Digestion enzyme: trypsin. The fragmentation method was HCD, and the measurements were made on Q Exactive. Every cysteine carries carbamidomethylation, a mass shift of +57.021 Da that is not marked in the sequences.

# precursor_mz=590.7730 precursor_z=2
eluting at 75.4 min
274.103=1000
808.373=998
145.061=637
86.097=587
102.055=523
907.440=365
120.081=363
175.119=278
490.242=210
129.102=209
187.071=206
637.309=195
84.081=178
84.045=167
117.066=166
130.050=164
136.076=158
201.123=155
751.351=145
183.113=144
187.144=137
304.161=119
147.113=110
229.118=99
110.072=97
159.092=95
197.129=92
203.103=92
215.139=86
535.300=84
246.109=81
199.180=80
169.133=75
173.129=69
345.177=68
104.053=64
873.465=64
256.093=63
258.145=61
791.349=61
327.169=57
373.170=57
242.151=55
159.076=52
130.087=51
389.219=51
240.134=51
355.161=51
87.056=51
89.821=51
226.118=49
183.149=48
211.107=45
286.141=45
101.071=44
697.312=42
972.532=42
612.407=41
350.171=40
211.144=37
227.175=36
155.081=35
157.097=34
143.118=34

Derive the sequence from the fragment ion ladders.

For the precursor at m/z 590.7730 in charge state 2+, the neutral mass is 1179.531 Da.

We read the y series from the C-terminus, starting from water plus a proton (19.018):
y1 175.119: +156.101 = R
y2 304.161: +129.042 = E
y3 490.242: +186.081 = W
y4 637.309: +147.067 = F
y5 751.351: +114.042 = N
y6 808.373: +57.022 = G
y7 907.440: +99.067 = V
Last y ion to MH+: 273.10 = tentatively C(+57.02) + L/I, or S + W, order unknown

The b series is read from the N-terminus and starts from a proton (1.007):
b2 145.061: +144.054 = tentatively G + S, order unknown
b3 274.103: +129.042 = E
b4 373.170: +99.067 = V

Partial sequence: [gap 144.054]EVGNFWER.

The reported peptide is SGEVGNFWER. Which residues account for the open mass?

Gap 144.054 -> SG (144.053)
Calculated mass 1179.531 Da; observed 1179.531 Da.

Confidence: 99%
Fragment matches: 84.045 (imm(E-H2O)) | 87.056 (imm(N)) | 102.055 (imm(E)) | 117.066 (a2) | 120.081 (imm(F)) | 129.102 (VG-CO internal) | 145.061 (b2) | 157.097 (VG internal) | 159.076 (GE-CO internal) | 159.092 (imm(W)) | 175.119 (y1) | 187.071 (GE internal) | 201.123 (EV-CO internal) | 211.107 (EV-H2O internal) | 229.118 (EV internal) | 246.109 (a3) | 256.093 (b3-H2O) | 274.103 (b3) | 286.141 (GEV internal) | 304.161 (y2) | 345.177 (a4) | 355.161 (b4-H2O) | 373.170 (b4) | 490.242 (y3) | 637.309 (y4) | 751.351 (y5) | 791.349 (y6-NH3) | 808.373 (y6) | 907.440 (y7)